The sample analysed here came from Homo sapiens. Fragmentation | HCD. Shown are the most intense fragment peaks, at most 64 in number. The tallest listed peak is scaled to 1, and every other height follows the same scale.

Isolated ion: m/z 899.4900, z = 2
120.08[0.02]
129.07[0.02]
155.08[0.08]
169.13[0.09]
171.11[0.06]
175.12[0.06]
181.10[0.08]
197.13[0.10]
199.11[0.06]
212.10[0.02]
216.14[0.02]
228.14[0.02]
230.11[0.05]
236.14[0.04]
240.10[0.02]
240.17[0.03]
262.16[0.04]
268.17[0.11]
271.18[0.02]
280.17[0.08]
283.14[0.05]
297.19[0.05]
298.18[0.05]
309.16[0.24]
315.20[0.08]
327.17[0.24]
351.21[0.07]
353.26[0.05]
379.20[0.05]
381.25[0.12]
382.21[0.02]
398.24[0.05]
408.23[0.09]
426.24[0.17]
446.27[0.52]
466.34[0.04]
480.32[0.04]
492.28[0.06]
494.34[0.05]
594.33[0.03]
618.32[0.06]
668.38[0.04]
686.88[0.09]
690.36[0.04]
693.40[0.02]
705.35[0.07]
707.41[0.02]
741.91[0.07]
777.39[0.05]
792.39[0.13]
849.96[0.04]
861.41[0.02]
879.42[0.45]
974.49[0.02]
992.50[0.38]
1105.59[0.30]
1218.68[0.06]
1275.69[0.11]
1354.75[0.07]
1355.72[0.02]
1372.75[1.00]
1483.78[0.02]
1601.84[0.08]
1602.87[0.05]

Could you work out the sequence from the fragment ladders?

The precursor has m/z 899.4900 and charge 2+, which gives a neutral mass of 1796.965 Da.

y-ion ladder, read starting at the C-terminus, from H2O plus a proton (19.018):
y1 175.12: +156.10 = R
y 446.27: +271.15 = an unresolved gap
y 618.32: +172.05 = a gap that could be D + G
y 705.35: +87.03 = S
y 792.39: +87.04 = S
y 879.42: +87.03 = S
y 992.50: +113.08 = L/I
y 1105.59: +113.09 = L/I
y 1218.68: +113.09 = L/I
y 1275.69: +57.01 = G
y 1372.75: +97.06 = P
What is left from the last y ion to MH+: 425.22 = an unresolved gap

Reading from the N-terminal end, the b series starts at a proton (1.007):
b2 197.13: +196.12 = a gap that could be P + V
b3 298.18: +101.05 = T
b4 426.24: +128.06 = Q
b 693.40: +267.16 = an unresolved gap

Putting the steps together: (196.12 Da)TQPGLLLSSS(172.05 Da)(271.15 Da)R. This is not a full sequence. L stands for leucine or isoleucine, which have the same mass.

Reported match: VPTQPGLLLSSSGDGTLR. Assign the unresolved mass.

VP accounts for the 196.12 gap (calc. 196.121).
GD accounts for the 172.05 gap (calc. 172.048).
GTL accounts for the 271.15 gap (calc. 271.153).
The whole peptide comes to 1796.963 Da, against 1796.965 measured.

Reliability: 99%
Assignments:
155.08: PG internal
169.13: a2
171.11: GL internal
175.12: y1
181.10: PT-18 internal
197.13: b2
199.11: PT internal
212.10: TQ-18 internal
230.11: TQ internal
268.17: PGL internal
271.18: y2-17
280.17: b3-18
283.14: QPG internal
298.18: b3
309.16: PTQ-18 internal
327.17: PTQ internal
381.25: PGLL internal
398.24: a4
408.23: b4-18
426.24: b4
446.27: y4
494.34: PGLLL internal
594.33: PTQPGL internal
618.32: y6
686.88: y14(2+)
693.40: b7
705.35: y7
741.91: y15-18(2+)
792.39: y8
849.96: y17(2+)
861.41: y9-18
879.42: y9
974.49: y10-18
992.50: y10
1105.59: y11
1218.68: y12
1275.69: y13
1354.75: y14-18
1355.72: y14-17
1372.75: y14
1483.78: y15-17